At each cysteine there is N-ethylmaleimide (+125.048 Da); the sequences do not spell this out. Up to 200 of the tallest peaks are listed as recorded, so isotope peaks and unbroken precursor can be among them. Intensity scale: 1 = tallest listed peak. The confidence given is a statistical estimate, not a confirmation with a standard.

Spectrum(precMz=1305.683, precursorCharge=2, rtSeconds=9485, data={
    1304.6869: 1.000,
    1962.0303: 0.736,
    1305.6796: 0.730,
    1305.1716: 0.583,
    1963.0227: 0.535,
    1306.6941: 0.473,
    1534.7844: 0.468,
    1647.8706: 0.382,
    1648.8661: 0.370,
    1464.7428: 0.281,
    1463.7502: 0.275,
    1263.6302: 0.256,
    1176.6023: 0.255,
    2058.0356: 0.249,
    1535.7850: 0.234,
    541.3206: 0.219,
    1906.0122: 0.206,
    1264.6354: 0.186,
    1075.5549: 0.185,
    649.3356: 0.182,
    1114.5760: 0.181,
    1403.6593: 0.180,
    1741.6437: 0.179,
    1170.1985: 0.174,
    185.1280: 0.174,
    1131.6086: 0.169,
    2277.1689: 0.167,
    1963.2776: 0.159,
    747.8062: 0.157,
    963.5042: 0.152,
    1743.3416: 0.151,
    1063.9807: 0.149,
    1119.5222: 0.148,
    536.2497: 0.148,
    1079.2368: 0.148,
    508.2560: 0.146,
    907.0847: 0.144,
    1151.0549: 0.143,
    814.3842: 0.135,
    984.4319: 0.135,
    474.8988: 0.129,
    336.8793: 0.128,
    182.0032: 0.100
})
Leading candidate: YSVWIGGSILASLSTFQQMWISK(+8)
How sure: probable
Other possibilities: none in contention
PTMs: a heavy SILAC label on K23 | Molecular formula: C116[13C]6H184N26[15N]2O33S | Intensity explained: 52% | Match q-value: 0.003 | Observed mass: 2609.351 Da | Order not fixed by the main ion series: Y1-W4, G6-I9, S12-L13, F16-M19, W20-K23
Assigned peaks:
541.32 → y4
1075.55 → y8
1176.60 → y9
1263.63 → y10
1463.75 → y12
1534.78 → y13
1647.87 → y14
1962.03 → y18
536.25 → b4
649.34 → b5
963.50 → b9
508.26 → a4
1305.68 → precursor++
185.13 → int. LA
1264.64 → y10 isotope
1464.74 → y12 isotope
1535.79 → y13 isotope
1648.87 → y14 isotope
1963.02 → y18 isotope

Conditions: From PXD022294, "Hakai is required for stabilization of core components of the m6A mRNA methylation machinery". This sample is of Drosophila melanogaster origin. Sample details: strain: S2R+; material: cells; silac mix: Hakai knockdown (heavy) vs lacZ control knockdown (light), forward. Digestion was done with trypsin. For these measurements the instrument was Q Exactive Plus and fragmentation was done by HCD.